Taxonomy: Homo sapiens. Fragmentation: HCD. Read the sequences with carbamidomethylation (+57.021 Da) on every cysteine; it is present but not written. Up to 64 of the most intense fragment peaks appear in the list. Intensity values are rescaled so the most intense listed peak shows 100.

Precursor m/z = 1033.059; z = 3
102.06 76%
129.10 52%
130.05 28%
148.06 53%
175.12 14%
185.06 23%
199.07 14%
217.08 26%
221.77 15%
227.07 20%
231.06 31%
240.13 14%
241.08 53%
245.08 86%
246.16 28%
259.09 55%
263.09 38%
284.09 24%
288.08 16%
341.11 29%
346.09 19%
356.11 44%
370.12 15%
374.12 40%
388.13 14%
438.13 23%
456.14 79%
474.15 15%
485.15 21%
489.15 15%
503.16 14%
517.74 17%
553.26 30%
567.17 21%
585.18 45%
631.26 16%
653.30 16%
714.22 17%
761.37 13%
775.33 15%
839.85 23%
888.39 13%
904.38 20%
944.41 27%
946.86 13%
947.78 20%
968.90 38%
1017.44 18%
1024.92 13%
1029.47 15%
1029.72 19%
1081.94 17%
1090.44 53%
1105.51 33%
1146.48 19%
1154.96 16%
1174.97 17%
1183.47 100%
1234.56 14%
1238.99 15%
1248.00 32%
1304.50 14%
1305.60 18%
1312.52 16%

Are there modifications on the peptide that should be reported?
None to report.

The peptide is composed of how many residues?
It has 28 residues.

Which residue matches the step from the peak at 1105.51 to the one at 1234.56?
The two peaks differ by 129.05; this matches glutamate (E), residue mass 129.04.

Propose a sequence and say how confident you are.
EGDGDEEGENEEEEEDAEAGSEKEEEAR
Probability correct: 0.99

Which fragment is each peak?
1183.47	y21++
245.08	int(DE)
456.14	b5-H2O
102.06	a1
259.09	int(EE)
241.08	int(EE-H2O)
1090.44	y19++
585.18	b6-H2O
356.11	int(DEE-H2O)
374.12	int(DEE)
968.90	y17++
1105.51	y10
1248.00	y22++
553.26	y10++
341.11	b4-H2O
246.16	y2
217.08	int(SE)
284.09	b3-H2O
839.85	y15++
227.07	int(DE-H2O)
904.38	y16++
1305.60	y12
714.22	b7-H2O
517.74	y9++
1174.97	y21-NH3++
1081.94	y19-NH3++
653.30	y12++
288.08	int(DGD)
1154.96	y20++
1312.52	y23++
775.33	y14++
474.15	b5
370.12	int(EEE-H2O)
1238.99	y22-H2O++
199.07	int(SE-H2O)
175.12	y1
1234.56	y11
503.16	int(EEED)
388.13	int(EEE)
1024.92	y18-NH3++
761.37	y6

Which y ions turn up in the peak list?
y1, y2, y6, y9, y10, y11, y12, y14, y15, y16, y17, y19, y20, y21, y22 and y23.